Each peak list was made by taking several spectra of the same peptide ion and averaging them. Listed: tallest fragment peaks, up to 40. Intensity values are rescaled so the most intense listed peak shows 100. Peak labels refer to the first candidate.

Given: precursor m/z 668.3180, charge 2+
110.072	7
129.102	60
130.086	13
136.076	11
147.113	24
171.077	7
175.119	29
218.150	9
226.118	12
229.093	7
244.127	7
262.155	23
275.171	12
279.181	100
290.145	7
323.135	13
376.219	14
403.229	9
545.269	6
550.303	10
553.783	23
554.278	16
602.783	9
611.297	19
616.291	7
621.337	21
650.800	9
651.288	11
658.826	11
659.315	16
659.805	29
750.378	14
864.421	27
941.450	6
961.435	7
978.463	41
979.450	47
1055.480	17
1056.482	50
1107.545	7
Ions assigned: y1 = 175.119, b2 = 229.093, y2 = 290.145, y3 = 403.229, y9-H2O(2+) = 545.269, y4 = 550.303, y9(2+) = 554.278, y10-NH3(2+) = 602.783, y10(2+) = 611.297, y5 = 621.337, parent-H2O(2+) = 659.315, parent-NH3(2+) = 659.805, y6 = 750.378, y7 = 864.421, y8-H2O = 961.435, y8 = 979.450, y9 = 1107.545
Assignment: NNKN(deam)NEAFLDR (fairly confident, 90%); or NN(deam)KNNEAFLDR (doubtful, 5%)
Localization is not certain.
Modified residues: deamidation on N4
Theoretical neutral mass: 1334.6215 Da
Bonds covered: 10 of 10
Species: Escherichia coli
Residues whose order the peaks leave open: none

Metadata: The sample was taken from Escherichia coli. Precursor fragmentation: HCD.